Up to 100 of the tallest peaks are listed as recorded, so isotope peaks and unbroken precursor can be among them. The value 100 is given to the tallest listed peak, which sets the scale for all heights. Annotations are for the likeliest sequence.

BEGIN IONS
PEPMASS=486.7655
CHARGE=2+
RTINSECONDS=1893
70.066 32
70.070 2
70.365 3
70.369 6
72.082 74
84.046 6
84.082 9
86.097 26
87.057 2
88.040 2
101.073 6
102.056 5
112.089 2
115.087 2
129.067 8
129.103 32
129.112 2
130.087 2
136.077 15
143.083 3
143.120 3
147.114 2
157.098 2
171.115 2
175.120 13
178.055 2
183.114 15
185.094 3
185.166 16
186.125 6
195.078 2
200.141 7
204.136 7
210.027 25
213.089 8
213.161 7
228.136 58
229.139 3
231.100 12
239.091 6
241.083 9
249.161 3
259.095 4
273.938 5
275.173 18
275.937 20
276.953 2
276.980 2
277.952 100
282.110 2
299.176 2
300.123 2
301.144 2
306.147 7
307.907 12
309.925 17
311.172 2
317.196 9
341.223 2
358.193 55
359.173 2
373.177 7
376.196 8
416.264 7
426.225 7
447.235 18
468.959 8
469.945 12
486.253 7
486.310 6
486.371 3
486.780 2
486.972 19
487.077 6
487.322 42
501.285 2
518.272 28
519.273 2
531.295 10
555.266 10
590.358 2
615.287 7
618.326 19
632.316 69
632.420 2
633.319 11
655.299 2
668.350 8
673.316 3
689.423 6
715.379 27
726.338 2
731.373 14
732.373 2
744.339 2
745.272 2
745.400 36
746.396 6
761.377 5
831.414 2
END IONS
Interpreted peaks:
175.120 y1 +R
376.196 y3 +SN
447.235 y4 +A
518.272 y5 +A
632.316 y6 +N
745.400 y7 +L
129.067 b2 +GA
228.136 b3 +V
341.223 b4 +L
359.173 y3-NH3
615.287 y6-NH3
101.073 a2
200.141 a3
299.176 LNA internal
72.082 immonium V
86.097 immonium L/I
87.057 immonium N
112.089 immonium R-NH3
229.139 b3 isotope
519.273 y5 isotope
633.319 y6 isotope
Leading candidate: GAVLNAASNR (0.99)
Chemical formula: C39H69N15O14; Theoretical neutral mass: 971.5148 Da; Precursor error: +1.6 ppm; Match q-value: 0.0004; Measured neutral mass: 971.516 Da; Order taken from the database: G1-A2, S8-N9
Looks chimeric with: EEPSDVAAR [z=2] - b2 259.095, y3 317.196, y4 416.264, y5 531.295, y6 618.326, y7 715.379

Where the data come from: Enzyme used for proteolysis: trypsin. The experiment used Q Exactive as its mass spectrometer.